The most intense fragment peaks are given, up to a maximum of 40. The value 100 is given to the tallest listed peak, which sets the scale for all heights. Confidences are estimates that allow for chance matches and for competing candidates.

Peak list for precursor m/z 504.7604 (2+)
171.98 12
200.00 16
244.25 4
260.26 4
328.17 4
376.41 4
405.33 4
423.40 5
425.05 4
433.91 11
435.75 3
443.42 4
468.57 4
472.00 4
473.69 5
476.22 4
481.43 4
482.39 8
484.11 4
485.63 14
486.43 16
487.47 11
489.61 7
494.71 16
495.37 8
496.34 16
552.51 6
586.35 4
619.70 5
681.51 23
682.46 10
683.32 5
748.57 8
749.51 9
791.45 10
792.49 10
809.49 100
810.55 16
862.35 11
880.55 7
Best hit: [+57.0215]-AAQEEYIK [75%]
Neutral mass: 1007.506 Da
Matched peaks:
171.98 12 a2
200.00 16 b2
244.25 4 ?
260.26 4 y2
328.17 4 b3
376.41 4 ?
405.33 4 ?
423.40 5 y3
425.05 4 ?
433.91 11 ?
435.75 3 ?
443.42 4 ?
468.57 4 ?
472.00 4 ?
473.69 5 ?
476.22 4 ?
481.43 4 ?
482.39 8 ?
484.11 4 ?
485.63 14 ?
486.43 16 ?
487.47 11 ?
489.61 7 ?
494.71 16 ?
495.37 8 ?
496.34 16 ?
552.51 6 y4
586.35 4 b5
619.70 5 ?
681.51 23 y5
682.46 10 y5 13C
683.32 5 ?
748.57 8 ?
749.51 9 b6
791.45 10 y6-H2O
792.49 10 y6-NH3
809.49 100 y6
810.55 16 y6 13C
862.35 11 b7
880.55 7 y7

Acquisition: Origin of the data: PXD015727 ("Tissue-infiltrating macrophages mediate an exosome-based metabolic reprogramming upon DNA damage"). The biological material was derived from Mus musculus. The sample: run type: fraction series; material: bone marrow-derived macrophage conditioned medium; medium: serum-free medium; time: 24 hours culture; extract: SDS-PAGE gel slices, in-gel trypsin digest. The protease used was trypsin. The experiment used LTQ Orbitrap as its mass spectrometer. MS2 resolution: low (0.5 m/z tolerance).